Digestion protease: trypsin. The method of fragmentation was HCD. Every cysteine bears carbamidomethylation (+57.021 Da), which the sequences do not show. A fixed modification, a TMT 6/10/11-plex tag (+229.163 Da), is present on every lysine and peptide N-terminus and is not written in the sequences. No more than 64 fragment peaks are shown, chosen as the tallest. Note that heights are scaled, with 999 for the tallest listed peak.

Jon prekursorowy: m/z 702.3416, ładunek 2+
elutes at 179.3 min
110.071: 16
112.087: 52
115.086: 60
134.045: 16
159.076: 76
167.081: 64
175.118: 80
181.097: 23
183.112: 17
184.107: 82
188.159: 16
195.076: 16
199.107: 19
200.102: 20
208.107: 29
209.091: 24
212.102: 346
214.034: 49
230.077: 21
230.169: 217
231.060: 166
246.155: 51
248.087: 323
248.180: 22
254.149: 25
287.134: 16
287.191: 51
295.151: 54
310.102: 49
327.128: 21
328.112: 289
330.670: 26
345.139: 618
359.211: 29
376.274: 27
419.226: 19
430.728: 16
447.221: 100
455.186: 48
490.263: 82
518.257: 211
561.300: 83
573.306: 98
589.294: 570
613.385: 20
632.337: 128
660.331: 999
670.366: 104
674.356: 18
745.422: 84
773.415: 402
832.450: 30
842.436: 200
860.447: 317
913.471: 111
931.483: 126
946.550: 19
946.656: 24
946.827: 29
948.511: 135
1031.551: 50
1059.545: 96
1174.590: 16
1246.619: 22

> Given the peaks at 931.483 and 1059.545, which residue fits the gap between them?
Here the gap is 128.062, a match for glutamine (Q) with its residue mass of 128.059.

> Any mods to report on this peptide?
None.

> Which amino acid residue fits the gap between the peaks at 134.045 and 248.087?
A difference of 114.042 is observed; it matches asparagine (N), residue mass 114.043.

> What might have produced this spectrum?
GCAAAISAQPND
Reliability: 99%
Also possible: nothing close

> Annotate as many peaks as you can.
[(134.045, "y1"), (248.087, "y2"), (345.139, "y3"), (287.191, "b1"), (447.221, "b2"), (518.257, "b3"), (589.294, "b4"), (660.331, "b5"), (773.415, "b6"), (860.447, "b7"), (931.483, "b8"), (1059.545, "b9"), (230.077, "y2-H2O"), (231.060, "y2-NH3"), (327.128, "y3-H2O"), (328.112, "y3-NH3"), (455.186, "y4-H2O"), (842.436, "b7-H2O"), (913.471, "b8-H2O"), (419.226, "a2"), (490.263, "a3"), (561.300, "a4"), (632.337, "a5"), (745.422, "a6"), (832.450, "a7"), (1031.551, "a9"), (159.076, "internal SA"), (184.107, "internal PN-CO"), (200.102, "internal AQ"), (212.102, "internal PN"), (287.134, "internal SAQ"), (230.169, "cleaved tag")]

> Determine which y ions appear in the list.
y1, y2 and y3.

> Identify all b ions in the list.
b1, b2, b3, b4, b5, b6, b7, b8 and b9.